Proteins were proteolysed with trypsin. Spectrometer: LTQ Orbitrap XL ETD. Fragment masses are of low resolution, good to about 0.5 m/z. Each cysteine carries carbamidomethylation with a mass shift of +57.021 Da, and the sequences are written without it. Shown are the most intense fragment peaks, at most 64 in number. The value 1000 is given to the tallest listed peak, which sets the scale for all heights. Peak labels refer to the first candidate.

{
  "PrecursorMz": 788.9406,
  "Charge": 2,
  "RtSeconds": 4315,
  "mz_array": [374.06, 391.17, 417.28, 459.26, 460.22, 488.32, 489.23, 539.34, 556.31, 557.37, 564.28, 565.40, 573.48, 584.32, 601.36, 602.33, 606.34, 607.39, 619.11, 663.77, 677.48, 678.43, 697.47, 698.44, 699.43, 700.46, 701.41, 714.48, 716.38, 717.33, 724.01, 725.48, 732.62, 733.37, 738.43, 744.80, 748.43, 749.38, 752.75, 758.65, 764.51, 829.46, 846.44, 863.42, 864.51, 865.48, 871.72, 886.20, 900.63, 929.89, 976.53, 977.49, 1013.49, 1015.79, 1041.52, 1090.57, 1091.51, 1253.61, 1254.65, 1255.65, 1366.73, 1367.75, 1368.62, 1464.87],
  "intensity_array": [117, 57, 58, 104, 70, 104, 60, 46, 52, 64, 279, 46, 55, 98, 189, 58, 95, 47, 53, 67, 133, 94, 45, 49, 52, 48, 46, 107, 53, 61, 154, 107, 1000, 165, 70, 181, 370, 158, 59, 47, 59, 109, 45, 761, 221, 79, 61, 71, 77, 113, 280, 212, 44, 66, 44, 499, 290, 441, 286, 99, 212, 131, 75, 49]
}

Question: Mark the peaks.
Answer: 417.28 [y_3]; 564.28 [y_4]; 677.48 [y_5]; 748.43 [y_6]; 863.42 [y_7]; 976.53 [y_8]; 1090.57 [y_9]; 1253.61 [y_10]; 1366.73 [y_11]; 732.62 [y_12++]; 601.36 [b_5]; 714.48 [b_6]; 829.46 [b_7]; 1013.49 [b_9]; 846.44 [y_7-NH3]; 584.32 [b_5-NH3]; 697.47 [b_6-NH3]; 459.26 [a_4]; 573.48 [a_5]; 565.40 [y_4 iso1]; 602.33 [b_5 iso1]; 749.38 [y_6 iso1]; 864.51 [y_7 iso1]; 977.49 [y_8 iso1]; 1091.51 [y_9 iso1]; 1254.65 [y_10 iso1]; 1367.75 [y_11 iso1]

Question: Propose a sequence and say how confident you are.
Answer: IPLYNLDALFIER (99%)

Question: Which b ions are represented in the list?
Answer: b5, b6, b7 and b9.

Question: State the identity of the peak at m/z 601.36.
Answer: m/z 601.36 is due to b_5, that is, the first 5 residues (IPLYN), charge 1+.

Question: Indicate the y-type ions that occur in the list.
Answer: y3, y4, y5, y6, y7, y8, y9, y10, y11 and y12.

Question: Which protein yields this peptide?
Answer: Band 7 domain-containing protein (TCDM_10826, V5D2B9), residues 107 to 119.